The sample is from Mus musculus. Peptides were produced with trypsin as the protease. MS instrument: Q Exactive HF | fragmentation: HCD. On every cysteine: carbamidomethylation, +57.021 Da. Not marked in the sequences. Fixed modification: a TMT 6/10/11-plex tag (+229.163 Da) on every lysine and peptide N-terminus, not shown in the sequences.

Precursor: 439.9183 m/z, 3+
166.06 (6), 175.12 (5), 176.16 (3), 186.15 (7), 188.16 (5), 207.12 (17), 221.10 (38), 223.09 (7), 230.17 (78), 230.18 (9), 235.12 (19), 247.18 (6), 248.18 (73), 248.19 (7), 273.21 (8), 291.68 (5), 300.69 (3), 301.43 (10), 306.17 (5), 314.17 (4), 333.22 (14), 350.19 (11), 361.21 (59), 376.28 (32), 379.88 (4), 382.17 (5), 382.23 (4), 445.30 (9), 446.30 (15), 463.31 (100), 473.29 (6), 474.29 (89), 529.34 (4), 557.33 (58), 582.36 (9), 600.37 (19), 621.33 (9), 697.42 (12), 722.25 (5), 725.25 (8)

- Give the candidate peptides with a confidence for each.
  #1 MLM(ox)PHSK	0.99

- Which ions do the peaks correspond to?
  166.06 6 unassigned
175.12 5 unassigned
176.16 3 unassigned
186.15 7 unassigned
188.16 5 unassigned
207.12 17 int. PH-CO
221.10 38 unassigned
223.09 7 unassigned
230.17 78 tag ion
230.18 9 unassigned
235.12 19 int. PH
247.18 6 unassigned
248.18 73 unassigned
248.19 7 unassigned
273.21 8 unassigned
291.68 5 y3-H2O++
300.69 3 y3++
301.43 10 unassigned
306.17 5 unassigned
314.17 4 unassigned
333.22 14 a1
350.19 11 unassigned
361.21 59 b1
376.28 32 y1
379.88 4 unassigned
382.17 5 unassigned
382.23 4 unassigned
445.30 9 y2-H2O
446.30 15 a2
463.31 100 y2
473.29 6 unassigned
474.29 89 b2
529.34 4 unassigned
557.33 58 b3-CH4SO
582.36 9 y3-H2O
600.37 19 y3
621.33 9 b3
697.42 12 y4
722.25 5 unassigned
725.25 8 unassigned

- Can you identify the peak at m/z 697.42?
  The ion observed at m/z 697.42 is y4. It represents the last 4 residues (PHSK), charge 1+.